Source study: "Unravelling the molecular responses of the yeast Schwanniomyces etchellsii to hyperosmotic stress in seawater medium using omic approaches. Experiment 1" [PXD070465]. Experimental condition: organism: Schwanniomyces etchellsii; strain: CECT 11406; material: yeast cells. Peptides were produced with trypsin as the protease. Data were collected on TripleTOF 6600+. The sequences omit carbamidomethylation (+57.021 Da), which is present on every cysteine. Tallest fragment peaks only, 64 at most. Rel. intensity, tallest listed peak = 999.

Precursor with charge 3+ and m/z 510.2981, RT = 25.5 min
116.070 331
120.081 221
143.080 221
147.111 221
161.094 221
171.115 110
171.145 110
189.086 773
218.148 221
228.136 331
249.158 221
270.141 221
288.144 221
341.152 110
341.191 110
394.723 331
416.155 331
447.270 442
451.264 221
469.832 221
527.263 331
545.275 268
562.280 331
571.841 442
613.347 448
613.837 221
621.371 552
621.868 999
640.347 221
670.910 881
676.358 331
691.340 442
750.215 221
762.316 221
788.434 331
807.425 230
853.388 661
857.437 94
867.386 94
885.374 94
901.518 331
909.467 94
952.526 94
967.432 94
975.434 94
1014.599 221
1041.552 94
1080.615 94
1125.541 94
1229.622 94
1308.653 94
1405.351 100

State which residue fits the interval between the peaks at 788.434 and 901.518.
The gap equals 113.084 and corresponds to leucine or isoleucine (L/I), which has a residue mass of 113.084.

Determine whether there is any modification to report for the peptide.
None to report.

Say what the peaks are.
447.270 is y4; 788.434 is y7 +NNI; 394.723 is y7²⁺; 901.518 is y8 +L; 451.264 is y8²⁺; 1014.599 is y9 +L; 571.841 is y10²⁺ +Q; 621.371 is y11²⁺ +V; 670.910 is y12²⁺ +V; 189.086 is b2 +ST; 270.141 is b3-H2O; 952.526 is b9-NH3; 161.094 is a2

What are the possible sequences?
1. STVVQLLNNIGSKR, probability 0.99

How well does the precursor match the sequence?
Using the theoretical m/z of 510.2984, one obtains an error of -0.5 ppm.